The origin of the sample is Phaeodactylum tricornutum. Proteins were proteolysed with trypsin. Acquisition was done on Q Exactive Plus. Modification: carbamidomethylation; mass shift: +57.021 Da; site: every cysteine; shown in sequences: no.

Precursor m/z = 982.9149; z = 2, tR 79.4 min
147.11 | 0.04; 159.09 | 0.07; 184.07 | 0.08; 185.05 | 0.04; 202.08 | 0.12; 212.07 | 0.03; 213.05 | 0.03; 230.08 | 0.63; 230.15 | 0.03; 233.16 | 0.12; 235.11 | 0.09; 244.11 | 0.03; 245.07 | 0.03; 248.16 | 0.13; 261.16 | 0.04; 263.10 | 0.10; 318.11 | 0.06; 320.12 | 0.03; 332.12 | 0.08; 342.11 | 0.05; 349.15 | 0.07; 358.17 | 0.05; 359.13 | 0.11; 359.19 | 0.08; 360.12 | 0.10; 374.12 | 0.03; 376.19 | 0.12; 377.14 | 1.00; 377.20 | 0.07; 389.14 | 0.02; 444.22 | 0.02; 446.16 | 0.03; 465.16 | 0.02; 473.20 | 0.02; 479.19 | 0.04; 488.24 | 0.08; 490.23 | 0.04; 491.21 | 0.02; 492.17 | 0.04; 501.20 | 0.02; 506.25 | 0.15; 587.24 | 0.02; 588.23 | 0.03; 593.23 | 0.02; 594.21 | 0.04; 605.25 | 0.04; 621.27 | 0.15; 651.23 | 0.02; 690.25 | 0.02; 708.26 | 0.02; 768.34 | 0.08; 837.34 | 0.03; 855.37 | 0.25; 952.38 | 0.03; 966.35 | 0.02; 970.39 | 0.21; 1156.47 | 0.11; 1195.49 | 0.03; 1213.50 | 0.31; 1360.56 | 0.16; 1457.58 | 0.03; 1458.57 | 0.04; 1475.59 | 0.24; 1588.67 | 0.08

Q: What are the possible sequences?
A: NDFIDFGWDSFDEETK (0.99)

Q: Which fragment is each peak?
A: 147.11: y1; 159.09: imm W; 202.08: a2; 212.07: b2-H2O; 213.05: b2-NH3; 230.08: b2; 230.15: y2-H2O; 233.16: int FI-CO; 235.11: int SF; 244.11: int GW; 245.07: int DE; 248.16: y2; 261.16: int FI; 263.10: int DF; 320.12: int DFG; 349.15: a3; 359.13: b3-H2O; 359.19: y3-H2O; 360.12: b3-NH3; 374.12: int DEE; 376.19: int DFI; 377.14: b3; 389.14: int WDS; 446.16: int GWDS; 465.16: int DSFD; 473.20: b4-NH3; 488.24: y4-H2O; 490.23: b4; 491.21: int DFID; 587.24: b5-H2O; 588.23: b5-NH3; 605.25: b5; 621.27: y5; 768.34: y6; 855.37: y7; 952.38: y8-H2O; 970.39: y8; 1156.47: y9; 1195.49: y10-H2O; 1213.50: y10; 1360.56: y11; 1457.58: y12-H2O; 1458.57: y12-NH3; 1475.59: y12; 1588.67: y13

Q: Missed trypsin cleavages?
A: Count: 0.

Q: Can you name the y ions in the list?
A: y1, y2, y5, y6, y7, y8, y9, y10, y11, y12 and y13.